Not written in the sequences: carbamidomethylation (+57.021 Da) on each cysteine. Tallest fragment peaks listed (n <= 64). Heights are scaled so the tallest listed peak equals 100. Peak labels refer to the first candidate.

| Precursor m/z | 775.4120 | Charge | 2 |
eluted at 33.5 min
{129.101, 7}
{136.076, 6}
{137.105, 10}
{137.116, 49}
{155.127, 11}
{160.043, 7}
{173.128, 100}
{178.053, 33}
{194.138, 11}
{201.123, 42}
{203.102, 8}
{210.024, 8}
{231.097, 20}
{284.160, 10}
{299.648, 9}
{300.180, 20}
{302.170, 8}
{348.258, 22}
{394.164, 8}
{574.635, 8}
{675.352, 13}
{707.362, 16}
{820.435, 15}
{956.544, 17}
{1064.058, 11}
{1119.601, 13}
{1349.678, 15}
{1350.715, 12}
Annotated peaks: y1 +K[Label:13C(6)15N(2)] (155.127) | y3 +GK[Label:13C(6)15N(2)] (348.258) | y6 +DED (707.362) | y7 +I (820.435) | y8 +K[Label:13C(6)15N(2)] (956.544) | y9 +Y (1119.601) | y11 +TE (1349.678) | y11 2+ (675.352) | b2 +TV (201.123) | b3 +T (302.170) | y1-H2O (137.116) | b3-H2O (284.160) | a2 (173.128) | int. GK[Label:13C(6)15N(2)] (194.138) | int. TE-CO (203.102) | int. TE (231.097) | int. YK[Label:13C(6)15N(2)] (300.180) | Imm-Y (136.076)
Candidates:
1) TVTEYK[Label:13C(6)15N(2)]IDEDGK[Label:13C(6)15N(2)]K[Label:13C(6)15N(2)] (confidence 0.99)
Elemental formula: C48[13C]18H108N10[15N]6O25 | Calculated mass: 1548.8098 Da | Intensity explained: 78% | Source protein: Eukaryotic translation initiation factor 3 subunit G (EIF3G, O75821) | Location: 66-78 | Taxon: Homo sapiens | Order not fixed by the main ion series: T1-V2, D8-D10, G11-K12

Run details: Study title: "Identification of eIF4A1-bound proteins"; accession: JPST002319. The biological source of the sample is Homo sapiens. SILAC labelling (light naive, heavy SBP-eIF4A1); streptavidin pulldown from lysates; pulldowns pooled; LC-MS/MS on Q Exactive. Sample details: strain: HEK293; material: cells; extract: streptavidin pulldown; silac mix: light naive cells vs heavy SBP-tagged eIF4A1-expressing cells. Cleavage enzyme: trypsin. Instrument of acquisition: Q Exactive.